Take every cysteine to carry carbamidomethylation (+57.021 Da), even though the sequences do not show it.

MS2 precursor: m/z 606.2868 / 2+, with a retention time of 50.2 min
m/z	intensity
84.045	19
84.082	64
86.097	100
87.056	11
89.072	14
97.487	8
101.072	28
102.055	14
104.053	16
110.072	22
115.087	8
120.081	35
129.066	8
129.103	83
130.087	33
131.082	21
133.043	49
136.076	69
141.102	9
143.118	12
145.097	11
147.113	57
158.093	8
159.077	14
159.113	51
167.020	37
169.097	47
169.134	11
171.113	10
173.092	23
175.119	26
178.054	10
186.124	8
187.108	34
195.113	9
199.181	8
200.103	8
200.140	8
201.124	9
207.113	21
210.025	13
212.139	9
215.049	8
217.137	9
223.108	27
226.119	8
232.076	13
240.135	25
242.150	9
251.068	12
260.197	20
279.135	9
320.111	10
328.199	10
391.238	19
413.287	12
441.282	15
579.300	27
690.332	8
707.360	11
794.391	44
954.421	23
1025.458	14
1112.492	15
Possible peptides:
#1 VSACSQGMMIK [0.99]
Theoretical neutral mass: 1210.5508 Da
Share of listed intensity explained: 57%
Bonds covered: 9 of 10
Measured neutral mass: 1210.559 Da
Assignments:
84.045	19	Q-NH3 immonium
84.082	64	K-NH3 immonium
86.097	100	L/I immonium
87.056	11	none
89.072	14	none
97.487	8	none
101.072	28	Q immonium
102.055	14	none
104.053	16	M immonium
110.072	22	none
115.087	8	none
120.081	35	none
129.066	8	none
129.103	83	y1-H2O+
130.087	33	y1-NH3+
131.082	21	none
133.043	49	C(cam) immonium
136.076	69	none
141.102	9	none
143.118	12	none
145.097	11	none
147.113	57	y1+
158.093	8	none
159.077	14	none
159.113	51	a2+
167.020	37	none
169.097	47	b2-H2O+
169.134	11	none
171.113	10	none
173.092	23	none
175.119	26	none
178.054	10	none
186.124	8	none
187.108	34	b2+
195.113	9	none
199.181	8	none
200.103	8	none
200.140	8	none
201.124	9	none
207.113	21	none
210.025	13	none
212.139	9	none
215.049	8	none
217.137	9	none
223.108	27	none
226.119	8	none
232.076	13	none
240.135	25	b3-H2O+
242.150	9	none
251.068	12	none
260.197	20	y2+
279.135	9	none
320.111	10	internal GMM
328.199	10	none
391.238	19	y3+
413.287	12	none
441.282	15	none
579.300	27	y5+
690.332	8	y6-NH3+
707.360	11	y6+
794.391	44	y7+
954.421	23	y8+
1025.458	14	y9+
1112.492	15	y10+

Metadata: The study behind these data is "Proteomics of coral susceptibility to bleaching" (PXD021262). Sample details: organism: Montipora capitata; material: coral tissue and skeletal matrix. Protein digestion was performed with trypsin. Measured on Q Exactive (HCD).